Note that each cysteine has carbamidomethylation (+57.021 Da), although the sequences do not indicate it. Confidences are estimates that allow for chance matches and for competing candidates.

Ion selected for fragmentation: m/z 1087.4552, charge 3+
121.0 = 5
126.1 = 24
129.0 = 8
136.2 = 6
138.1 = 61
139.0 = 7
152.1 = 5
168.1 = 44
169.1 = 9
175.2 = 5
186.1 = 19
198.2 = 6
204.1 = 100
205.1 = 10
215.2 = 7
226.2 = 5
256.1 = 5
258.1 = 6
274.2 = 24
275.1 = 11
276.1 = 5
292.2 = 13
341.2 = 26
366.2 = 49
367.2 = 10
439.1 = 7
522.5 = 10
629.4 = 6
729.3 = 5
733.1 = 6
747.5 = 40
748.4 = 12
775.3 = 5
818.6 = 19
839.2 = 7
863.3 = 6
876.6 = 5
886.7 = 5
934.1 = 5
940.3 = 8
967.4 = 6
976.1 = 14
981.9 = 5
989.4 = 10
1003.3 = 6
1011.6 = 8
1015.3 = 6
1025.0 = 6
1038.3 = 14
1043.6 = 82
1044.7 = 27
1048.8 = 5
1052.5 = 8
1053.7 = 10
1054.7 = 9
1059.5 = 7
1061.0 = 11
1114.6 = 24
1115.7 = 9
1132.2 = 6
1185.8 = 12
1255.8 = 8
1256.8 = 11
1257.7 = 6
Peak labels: no ion series assigned
Peptide call: no confident match

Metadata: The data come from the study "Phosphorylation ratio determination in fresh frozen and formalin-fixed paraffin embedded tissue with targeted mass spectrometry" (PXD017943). The sample is from Homo sapiens. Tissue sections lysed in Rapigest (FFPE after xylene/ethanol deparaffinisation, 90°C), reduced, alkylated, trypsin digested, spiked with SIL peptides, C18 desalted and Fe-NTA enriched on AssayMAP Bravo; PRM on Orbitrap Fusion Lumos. Experimental condition: material: fresh frozen brain tissue; clinical group: normal brain. Source instrument: Orbitrap Fusion Lumos. The fragment scans are low resolution (about ±0.5 m/z).